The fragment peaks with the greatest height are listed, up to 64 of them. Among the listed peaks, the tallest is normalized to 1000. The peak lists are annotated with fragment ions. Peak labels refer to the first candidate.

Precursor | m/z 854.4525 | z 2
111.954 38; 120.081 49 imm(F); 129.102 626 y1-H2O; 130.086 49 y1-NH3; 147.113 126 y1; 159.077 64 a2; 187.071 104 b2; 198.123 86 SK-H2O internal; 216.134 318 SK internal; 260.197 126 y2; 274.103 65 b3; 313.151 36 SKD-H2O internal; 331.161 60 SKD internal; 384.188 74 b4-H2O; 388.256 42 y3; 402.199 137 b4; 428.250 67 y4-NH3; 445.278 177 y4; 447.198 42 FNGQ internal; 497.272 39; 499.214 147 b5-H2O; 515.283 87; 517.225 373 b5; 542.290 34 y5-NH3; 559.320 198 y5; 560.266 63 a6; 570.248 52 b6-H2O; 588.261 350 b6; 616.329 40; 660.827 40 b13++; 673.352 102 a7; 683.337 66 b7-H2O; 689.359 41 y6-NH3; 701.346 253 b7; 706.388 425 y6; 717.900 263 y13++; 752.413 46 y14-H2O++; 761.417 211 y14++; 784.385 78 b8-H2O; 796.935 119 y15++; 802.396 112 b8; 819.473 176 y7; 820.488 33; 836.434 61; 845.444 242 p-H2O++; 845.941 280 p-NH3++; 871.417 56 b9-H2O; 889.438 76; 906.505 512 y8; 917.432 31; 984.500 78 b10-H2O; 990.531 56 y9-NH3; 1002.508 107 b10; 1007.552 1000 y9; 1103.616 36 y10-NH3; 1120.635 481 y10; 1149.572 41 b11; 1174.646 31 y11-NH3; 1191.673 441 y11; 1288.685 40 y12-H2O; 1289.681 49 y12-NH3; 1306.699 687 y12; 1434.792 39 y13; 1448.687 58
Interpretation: DASKDALTSIFNGQIK
Est. probability: 0.99
Modified residues: none
Elemental formula: C74H122N20O26
Monoisotopic mass: 1706.8839 Da
Precursor error: +3.8 ppm
Bonds covered: 15 of 15
Protein match: Glutamine amidotransferase class-II (Amuc_0458, B2UNI4)
Neutral mass: 1706.890 Da

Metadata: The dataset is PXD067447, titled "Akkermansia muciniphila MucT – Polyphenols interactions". Sample species: Akkermansia muciniphila ATCC BAA-835. Sample conditions: strain: MucT (ATCC BAA-835); material: cells; medium: basal medium; treatment: vehicle control; time: 12 h. The protease used was trypsin. Precursors were fragmented using HCD; instrument: Orbitrap Exploris 480.